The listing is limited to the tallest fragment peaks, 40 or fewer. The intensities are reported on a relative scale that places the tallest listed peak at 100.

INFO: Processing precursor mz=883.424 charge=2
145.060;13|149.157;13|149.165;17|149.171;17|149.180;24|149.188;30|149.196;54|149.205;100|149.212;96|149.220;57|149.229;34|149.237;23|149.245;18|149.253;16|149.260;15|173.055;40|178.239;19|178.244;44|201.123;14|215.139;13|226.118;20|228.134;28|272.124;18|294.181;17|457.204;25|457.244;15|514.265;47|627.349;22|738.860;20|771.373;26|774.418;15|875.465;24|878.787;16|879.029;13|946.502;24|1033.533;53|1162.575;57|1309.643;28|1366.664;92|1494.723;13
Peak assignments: 1366.664: y12, 1162.575: y10, 1033.533: y9, 514.265: y4, 173.055: b1, 1309.643: y11, 228.134: int VQ, 457.204: b4, 946.502: y8, 875.465: y7, 627.349: y5, 738.860: y13-H2O++, 272.124: b2, 294.181: y2, 774.418: y6, 457.244: y3, 145.060: a1, 1494.723: y13
Top candidate: [+43.0058]-EVQGFESATFLGYFK 0.90
Modifications: carbamylation on the N-terminus
Formula: C83H116N18O25
Calculated monoisotopic mass: 1764.8359 Da
Bond coverage: 13 of 14
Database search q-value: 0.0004
Observed mass: 1764.833 Da
Residues whose order the peaks leave open: F14-K15

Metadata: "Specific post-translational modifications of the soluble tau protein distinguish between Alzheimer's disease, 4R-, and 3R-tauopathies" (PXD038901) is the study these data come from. The sample was prepared from Homo sapiens. The sample: material: post mortem brain cortex. Digestion was done with trypsin. Instrument: Orbitrap Fusion Lumos, HCD.